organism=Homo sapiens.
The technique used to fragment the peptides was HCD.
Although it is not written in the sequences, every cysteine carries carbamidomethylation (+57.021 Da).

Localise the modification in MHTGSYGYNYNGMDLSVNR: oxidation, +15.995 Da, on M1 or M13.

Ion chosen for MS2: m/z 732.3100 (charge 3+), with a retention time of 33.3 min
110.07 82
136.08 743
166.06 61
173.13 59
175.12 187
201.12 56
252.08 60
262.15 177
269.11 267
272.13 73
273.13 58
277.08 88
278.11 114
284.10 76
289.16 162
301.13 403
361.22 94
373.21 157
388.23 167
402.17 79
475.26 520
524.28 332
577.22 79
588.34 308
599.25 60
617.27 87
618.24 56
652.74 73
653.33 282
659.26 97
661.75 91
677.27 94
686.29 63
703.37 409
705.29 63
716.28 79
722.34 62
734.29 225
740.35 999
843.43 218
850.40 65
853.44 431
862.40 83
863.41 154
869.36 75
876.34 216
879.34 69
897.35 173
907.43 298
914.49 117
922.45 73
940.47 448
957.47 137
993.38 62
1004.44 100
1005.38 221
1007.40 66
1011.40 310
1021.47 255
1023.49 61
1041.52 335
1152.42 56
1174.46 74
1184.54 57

It sits on M13: MHTGSYGYNYNGM(ox)DLSVNR. The ion evidence from b2 at 269.11, y8 at 907.43 and b9 at 1011.40 matches a modified M13 and not a modification on M1.

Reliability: secure, 99%
Fragment assignments:
mz,ion
136.08,Imm-Y
475.26,y4
703.37,y6
1011.40,b9
588.34,y5
907.43,y8
269.11,b2
1021.47,y9
734.29,b7
843.43,y8-CH4SO
175.12,y1
897.35,b8
388.23,y3
289.16,y2
957.47,y9-CH4SO
278.11,int. YN
1004.44,y9-NH3
659.26,b6-H2O
677.27,b6
110.07,Imm-H
716.28,b7-H2O
869.36,a8
1174.46,b10
272.13,y2-NH3
879.34,b8-H2O
850.40,y7
993.38,b9-H2O
173.13,int. LS-CO
1184.54,y10
201.12,int. LS